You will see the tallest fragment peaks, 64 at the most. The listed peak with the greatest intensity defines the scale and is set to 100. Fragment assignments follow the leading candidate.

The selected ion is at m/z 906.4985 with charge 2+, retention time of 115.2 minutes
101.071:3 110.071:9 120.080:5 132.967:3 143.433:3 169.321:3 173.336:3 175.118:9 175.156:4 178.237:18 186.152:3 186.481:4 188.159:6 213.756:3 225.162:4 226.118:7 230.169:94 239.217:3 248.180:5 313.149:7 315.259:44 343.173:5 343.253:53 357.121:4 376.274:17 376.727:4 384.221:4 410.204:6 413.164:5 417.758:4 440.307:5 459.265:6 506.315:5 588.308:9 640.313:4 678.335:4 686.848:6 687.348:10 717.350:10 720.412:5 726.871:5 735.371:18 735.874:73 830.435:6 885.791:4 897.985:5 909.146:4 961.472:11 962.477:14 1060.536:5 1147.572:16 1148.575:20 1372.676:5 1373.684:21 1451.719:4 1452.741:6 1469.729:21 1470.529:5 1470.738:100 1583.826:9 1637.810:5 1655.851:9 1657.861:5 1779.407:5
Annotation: 175.118 -> y1 +R; 459.265 -> y4 +VNA; 588.308 -> y5 +E; 717.350 -> y6 +E; 830.435 -> y7 +I; 961.472 -> y8 +M; 1060.536 -> y9 +V; 1147.572 -> y10 +S; 1372.676 -> y12 +PQ; 686.848 -> y12(2+); 1469.729 -> y13 +P; 735.371 -> y13(2+); 343.253 -> b1 +(+229.16)-L; 440.307 -> b2 +P; 343.173 -> y3-17; 678.335 -> y12-17(2+); 1451.719 -> y13-18; 315.259 -> a1; 897.985 -> precursor-17(2+); 313.149 -> PQS internal; 410.204 -> PPQS internal; 640.313 -> PPQSVM internal; 101.071 -> imm(Q); 230.169 -> cleaved tag; 1148.575 -> y10 M+1
What it could be:
1. (+229.16)-LPPQSVMIEEVNAR: near certain, 99%
Elemental formula: C76[13C]4H135N20[15N]O24S; Calculated mass: 1810.9814 Da; Error: +0.6 ppm; Share of listed intensity explained: 48%; Cleavages seen: 10 of 13; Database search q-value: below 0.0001; From protein: Dimethylaniline monooxygenase [N-oxide-forming] (FMO1, A0ABI7WAA9); Order taken from the database: P3-Q4, V11-A13

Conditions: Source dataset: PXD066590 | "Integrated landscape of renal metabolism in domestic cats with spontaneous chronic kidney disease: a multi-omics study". The sample analysed here came from Felis catus. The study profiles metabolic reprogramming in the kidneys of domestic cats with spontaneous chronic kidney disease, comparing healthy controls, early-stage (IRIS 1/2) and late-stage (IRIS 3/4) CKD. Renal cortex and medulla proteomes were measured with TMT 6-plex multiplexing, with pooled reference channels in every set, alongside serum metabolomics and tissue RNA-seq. The sample was digested using trypsin. The instrument used was Orbitrap Fusion Lumos.